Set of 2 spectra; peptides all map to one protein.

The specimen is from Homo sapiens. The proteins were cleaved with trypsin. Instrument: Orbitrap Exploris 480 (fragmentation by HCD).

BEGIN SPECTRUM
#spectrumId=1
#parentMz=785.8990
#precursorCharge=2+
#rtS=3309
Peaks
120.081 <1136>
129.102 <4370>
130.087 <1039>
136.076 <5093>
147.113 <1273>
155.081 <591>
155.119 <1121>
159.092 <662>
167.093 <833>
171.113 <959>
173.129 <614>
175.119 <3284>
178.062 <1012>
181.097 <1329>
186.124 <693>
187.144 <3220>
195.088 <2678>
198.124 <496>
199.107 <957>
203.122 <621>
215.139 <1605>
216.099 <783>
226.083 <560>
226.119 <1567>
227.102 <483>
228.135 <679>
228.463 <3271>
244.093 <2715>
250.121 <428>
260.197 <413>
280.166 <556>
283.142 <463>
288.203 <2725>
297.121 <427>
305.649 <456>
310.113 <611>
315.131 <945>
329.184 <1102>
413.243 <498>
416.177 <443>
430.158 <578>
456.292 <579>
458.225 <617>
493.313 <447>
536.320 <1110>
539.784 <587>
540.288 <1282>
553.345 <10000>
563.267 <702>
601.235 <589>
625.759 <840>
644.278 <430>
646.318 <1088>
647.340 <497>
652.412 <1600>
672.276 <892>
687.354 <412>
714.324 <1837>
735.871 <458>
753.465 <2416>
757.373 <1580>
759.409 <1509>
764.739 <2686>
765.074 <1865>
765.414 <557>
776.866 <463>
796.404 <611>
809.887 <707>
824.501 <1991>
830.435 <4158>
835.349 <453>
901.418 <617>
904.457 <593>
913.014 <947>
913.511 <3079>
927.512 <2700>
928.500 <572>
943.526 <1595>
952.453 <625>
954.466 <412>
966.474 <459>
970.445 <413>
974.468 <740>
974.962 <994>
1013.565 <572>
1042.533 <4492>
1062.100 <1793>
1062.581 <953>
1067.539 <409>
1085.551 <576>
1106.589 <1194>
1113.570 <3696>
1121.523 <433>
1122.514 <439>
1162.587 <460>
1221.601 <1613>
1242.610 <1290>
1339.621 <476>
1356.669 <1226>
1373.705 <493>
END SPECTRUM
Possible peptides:
  TLNEADCATVPPAIR | 0.99
Peaks accounted for:
y1 175.119
a2 187.144
b2 215.139
y2 288.203
internal NEA-18 297.121
internal NEA 315.131
b3 329.184
internal NEAD 430.158
y4 456.292
b4 458.225
y5-17 536.320
y5 553.345
b6 644.278
y6 652.412
y7 753.465
y8 824.501
y9 927.512
y10 1042.533
y11 1113.570
y12 1242.610
y13-17 1339.621
y13 1356.669

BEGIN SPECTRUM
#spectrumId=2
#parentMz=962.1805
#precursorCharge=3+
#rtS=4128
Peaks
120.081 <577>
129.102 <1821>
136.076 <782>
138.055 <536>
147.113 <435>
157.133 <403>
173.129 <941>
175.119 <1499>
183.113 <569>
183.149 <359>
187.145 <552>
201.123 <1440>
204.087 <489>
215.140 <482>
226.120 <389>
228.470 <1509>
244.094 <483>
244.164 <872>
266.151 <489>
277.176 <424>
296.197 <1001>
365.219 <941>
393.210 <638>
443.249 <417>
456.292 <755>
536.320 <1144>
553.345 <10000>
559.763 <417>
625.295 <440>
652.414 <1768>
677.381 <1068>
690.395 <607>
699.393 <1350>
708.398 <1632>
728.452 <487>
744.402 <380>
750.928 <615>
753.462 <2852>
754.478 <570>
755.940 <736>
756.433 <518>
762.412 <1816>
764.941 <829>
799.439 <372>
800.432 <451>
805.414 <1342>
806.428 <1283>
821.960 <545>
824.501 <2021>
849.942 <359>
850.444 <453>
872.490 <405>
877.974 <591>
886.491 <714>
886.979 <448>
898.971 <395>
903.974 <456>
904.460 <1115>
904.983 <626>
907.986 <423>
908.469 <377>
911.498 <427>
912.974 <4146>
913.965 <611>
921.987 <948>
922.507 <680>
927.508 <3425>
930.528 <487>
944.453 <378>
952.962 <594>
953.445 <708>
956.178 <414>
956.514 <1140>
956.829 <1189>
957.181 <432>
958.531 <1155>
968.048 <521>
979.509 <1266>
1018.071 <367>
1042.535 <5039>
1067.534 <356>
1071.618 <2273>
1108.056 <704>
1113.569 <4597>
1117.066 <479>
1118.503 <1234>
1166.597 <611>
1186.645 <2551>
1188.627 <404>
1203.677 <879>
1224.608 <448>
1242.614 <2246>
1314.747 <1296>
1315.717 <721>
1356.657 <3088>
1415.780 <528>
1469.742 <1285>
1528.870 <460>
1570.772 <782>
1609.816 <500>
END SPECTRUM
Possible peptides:
  VTLEYRPVIDKTLNEADCATVPPAIR | 0.99
Peaks accounted for:
immonium Y 136.076
a2 173.129
y1 175.119
b2-18 183.113
internal TL-28 187.145
b2 201.123
internal TL 215.140
internal NE 244.094
internal PPA 266.151
y5^2+ 277.176
b3-18 296.197
internal VPPA 365.219
b4 443.249
y4 456.292
y5 553.345
y6 652.414
b12-18^2+ 699.393
b12^2+ 708.398
b6-18 744.402
y7 753.462
b13-18^2+ 755.940
b13-17^2+ 756.433
b6 762.412
b13^2+ 764.941
b14^2+ 821.960
y8 824.501
y16^2+ 849.942
y16^2+ iso1 850.444
b15-17^2+ 877.974
b15^2+ 886.491
y9 927.508
prec-18^3+ 956.178
prec-18^3+ iso1 956.514
b8 958.531
b17^2+ 979.509
y10 1042.535
b9 1071.618
b20-18^2+ 1108.056
y11 1113.569
b20^2+ 1117.066
b21^2+ 1166.597
b10 1186.645
y12-18 1224.608
y12 1242.614
b11 1314.747
y13 1356.657
b12 1415.780
y14 1469.742
b13 1528.870

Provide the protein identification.
Succinate dehydrogenase [ubiquinone] flavoprotein subunit, mitochondrial (SDHA, P31040).

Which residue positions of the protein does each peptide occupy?
VTLEYRPVIDKTLNEADCATVPPAIR (637-662), TLNEADCATVPPAIR (648-662).

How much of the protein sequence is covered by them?
Covered residues: 26/664 (4%).